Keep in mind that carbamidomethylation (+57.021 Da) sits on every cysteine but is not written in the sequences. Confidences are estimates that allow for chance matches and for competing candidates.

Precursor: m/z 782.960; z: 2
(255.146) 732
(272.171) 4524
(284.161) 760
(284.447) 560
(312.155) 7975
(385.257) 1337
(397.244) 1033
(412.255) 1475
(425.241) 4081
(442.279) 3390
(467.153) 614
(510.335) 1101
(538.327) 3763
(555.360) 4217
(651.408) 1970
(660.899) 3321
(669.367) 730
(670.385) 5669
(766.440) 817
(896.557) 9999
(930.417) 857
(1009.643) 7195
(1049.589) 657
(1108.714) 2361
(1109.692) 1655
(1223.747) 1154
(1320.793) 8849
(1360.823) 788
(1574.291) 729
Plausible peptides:
  LMPDVLLLDLGLPR (near certain)
Modified residues: none
Chemical formula: C72H125N17O19S
Calculated monoisotopic mass: 1563.9058 Da
Share of listed intensity explained: 88%
Cleavages seen: 10 of 13
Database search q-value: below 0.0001
Residues the ladder does not order: L1-M2, P13-R14
Matched peaks: {"896.557": "y8", "1320.793": "y12", "312.155": "internal PDV", "1009.643": "y9", "670.385": "y6", "272.171": "y2", "555.360": "y5", "425.241": "internal PDVL", "538.327": "internal PDVLL", "442.279": "y4", "660.899": "y12++", "1108.714": "y10", "651.408": "internal PDVLLL", "385.257": "y3", "1223.747": "y11", "766.440": "y7-NH3", "255.146": "y2-NH3", "669.367": "b6"}

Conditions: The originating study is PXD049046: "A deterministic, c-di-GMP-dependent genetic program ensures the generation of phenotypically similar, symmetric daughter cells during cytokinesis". The sample under study is from Myxococcus xanthus. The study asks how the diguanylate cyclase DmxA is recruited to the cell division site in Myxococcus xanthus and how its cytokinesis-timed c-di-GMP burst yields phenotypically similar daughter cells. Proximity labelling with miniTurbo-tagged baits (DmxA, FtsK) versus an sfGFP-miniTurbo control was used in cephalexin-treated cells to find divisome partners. The sample: material: cells; treatment: biotin 100 µM and cephalexin 35 µg/ml; time: 4 h; medium: 1% CTT liquid medium; extract: streptavidin enrichment of biotinylated proteins, on-bead tryptic digest. The digest was prepared with trypsin. For these measurements the instrument was Orbitrap Exploris 480 and fragmentation was done by HCD.